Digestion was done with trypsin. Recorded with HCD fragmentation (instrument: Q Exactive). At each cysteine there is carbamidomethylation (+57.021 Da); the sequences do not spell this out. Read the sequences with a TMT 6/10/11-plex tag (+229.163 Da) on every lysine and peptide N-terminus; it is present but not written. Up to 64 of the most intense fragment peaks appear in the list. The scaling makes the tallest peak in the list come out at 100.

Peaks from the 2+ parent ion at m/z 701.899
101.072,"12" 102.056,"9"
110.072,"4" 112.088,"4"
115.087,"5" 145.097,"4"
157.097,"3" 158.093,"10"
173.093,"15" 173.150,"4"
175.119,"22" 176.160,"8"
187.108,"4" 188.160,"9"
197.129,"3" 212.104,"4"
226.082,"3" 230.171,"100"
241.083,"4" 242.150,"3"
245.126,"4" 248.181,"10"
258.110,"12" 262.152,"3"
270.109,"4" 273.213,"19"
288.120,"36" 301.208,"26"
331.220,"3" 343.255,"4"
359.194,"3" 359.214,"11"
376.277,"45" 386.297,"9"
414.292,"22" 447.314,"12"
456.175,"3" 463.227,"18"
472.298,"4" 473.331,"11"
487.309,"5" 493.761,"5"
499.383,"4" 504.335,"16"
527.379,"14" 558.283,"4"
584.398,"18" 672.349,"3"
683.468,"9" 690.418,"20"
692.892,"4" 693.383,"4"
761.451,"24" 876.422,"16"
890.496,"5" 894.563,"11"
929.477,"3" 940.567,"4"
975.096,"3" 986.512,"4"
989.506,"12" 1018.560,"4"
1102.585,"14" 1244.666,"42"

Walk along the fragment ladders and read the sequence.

The precursor's neutral mass is 1401.783 Da, given m/z 701.899 and charge 2+.

For the y series, read from the C-terminus and start from water plus a proton (19.018):
y1 175.119: +156.101 = R
y2 262.152: +87.033 = S
y4 463.227: +201.075 = possibly N + S
y 876.422: +413.195 = a gap that this step does not resolve
y 989.506: +113.084 = L/I
y 1102.585: +113.079 = L/I
Gap between the last y ion and the whole peptide (MH+): 300.21 = A with the terminal +229.16

The b series goes from the N-terminus, and its starting value is a proton (1.007):
b1 301.208: +300.201 = A with the terminal +229.16
b2 414.292: +113.084 = L/I
b3 527.379: +113.087 = L/I
b4 584.398: +57.019 = G
b5 683.468: +99.070 = V
b7 940.567: +257.099 = possibly A + W, or C(+57.02) + P, or E + Q

Putting the steps together: ALLGV[gap 257.099][gap 201.075]SR. This is not a full sequence. Read L as L or I.

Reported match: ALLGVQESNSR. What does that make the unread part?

257.099 = QE (calculated 257.101)
201.075 = SN (calculated 201.075)
The peptide's calculated mass is 1401.778 Da.

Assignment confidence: very strong
Annotation: 101.072 immonium Q, 102.056 immonium E, 112.088 immonium R-NH3, 158.093 y1-NH3, 175.119 y1, 230.171 intact tag, 245.126 y2-NH3, 262.152 y2, 273.213 a1, 301.208 b1, 386.297 a2, 414.292 b2, 463.227 y4, 499.383 a3, 527.379 b3, 584.398 b4, 683.468 b5, 692.892 parent-H2O^2+, 693.383 parent-NH3^2+, 876.422 y8, 940.567 b7, 989.506 y9, 1102.585 y10